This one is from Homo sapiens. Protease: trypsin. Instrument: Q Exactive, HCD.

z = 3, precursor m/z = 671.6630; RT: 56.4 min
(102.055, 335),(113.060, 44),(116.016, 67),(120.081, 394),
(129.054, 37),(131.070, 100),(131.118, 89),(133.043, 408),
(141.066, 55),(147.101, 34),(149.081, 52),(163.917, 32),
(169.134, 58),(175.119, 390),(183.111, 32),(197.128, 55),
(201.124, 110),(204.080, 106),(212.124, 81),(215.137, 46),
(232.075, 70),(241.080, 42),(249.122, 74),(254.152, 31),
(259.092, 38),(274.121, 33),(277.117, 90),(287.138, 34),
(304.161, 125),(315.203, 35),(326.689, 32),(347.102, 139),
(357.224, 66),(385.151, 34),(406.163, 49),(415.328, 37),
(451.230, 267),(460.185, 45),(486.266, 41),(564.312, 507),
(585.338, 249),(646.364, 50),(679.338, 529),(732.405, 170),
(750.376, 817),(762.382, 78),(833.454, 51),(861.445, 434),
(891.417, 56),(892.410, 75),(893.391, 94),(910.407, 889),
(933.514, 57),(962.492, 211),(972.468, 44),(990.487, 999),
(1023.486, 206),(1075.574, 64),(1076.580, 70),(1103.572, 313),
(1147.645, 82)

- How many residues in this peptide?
  A total of 16 residues.

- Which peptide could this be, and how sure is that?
    VTRVEFEELC[Carbamidomethyl]ADLFER, very high

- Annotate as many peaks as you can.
  990.487: b8 | 910.407: y7 | 750.376: y6 | 679.338: y5 | 564.312: y4 | 861.445: b7 | 133.043: immonium C(cam) | 120.081: immonium F | 175.119: y1 | 102.055: immonium E | 1103.572: b9 | 451.230: y3 | 585.338: b5 | 962.492: a8 | 1023.486: y8 | 732.405: b6 | 347.102: int C[Carbamidomethyl]AD | 304.161: y2 | 201.124: b2 | 204.080: int C[Carbamidomethyl]A-CO | 277.117: int EF | 249.122: int EF-CO | 232.075: int C[Carbamidomethyl]A | 1076.580: a9 isotope | 357.224: b3 | 1075.574: a9 | 833.454: a7 | 406.163: int EFE | 460.185: int LC[Carbamidomethyl]AD | 241.080: int EE-H2O | 486.266: int TRVE | 259.092: int EE | 287.138: y2-NH3 | 274.121: int LC[Carbamidomethyl] | 183.111: b2-H2O

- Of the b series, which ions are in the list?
  b2, b3, b5, b6, b7, b8 and b9.

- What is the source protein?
  Hypoxia up-regulated protein 1 (HYOU1, Q9Y4L1), residues 343 to 358.